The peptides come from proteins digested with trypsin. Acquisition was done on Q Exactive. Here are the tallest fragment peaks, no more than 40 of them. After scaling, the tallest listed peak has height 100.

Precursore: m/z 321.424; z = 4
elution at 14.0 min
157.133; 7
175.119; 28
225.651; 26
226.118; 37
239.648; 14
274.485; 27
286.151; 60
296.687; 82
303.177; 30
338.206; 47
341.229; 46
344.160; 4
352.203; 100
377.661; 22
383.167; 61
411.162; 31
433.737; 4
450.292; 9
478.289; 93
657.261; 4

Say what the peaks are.
157.133 → a2
175.119 → y1
226.118 → PQ internal
239.648 → b4^2
286.151 → y2-NH3
303.177 → y2
341.229 → b3
352.203 → b6^2
433.737 → b7^2
450.292 → a4
478.289 → b4

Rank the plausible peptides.
AIRHPQYNQR
Posterior probability: 0.99

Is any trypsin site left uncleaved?
Missed after R3; count 1.

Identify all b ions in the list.
b3, b4, b6 and b7.

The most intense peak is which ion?
m/z: 352.203 | Ion: b6^2 | Description: the first 6 residues (AIRHPQ), charge 2+

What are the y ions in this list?
y1 and y2.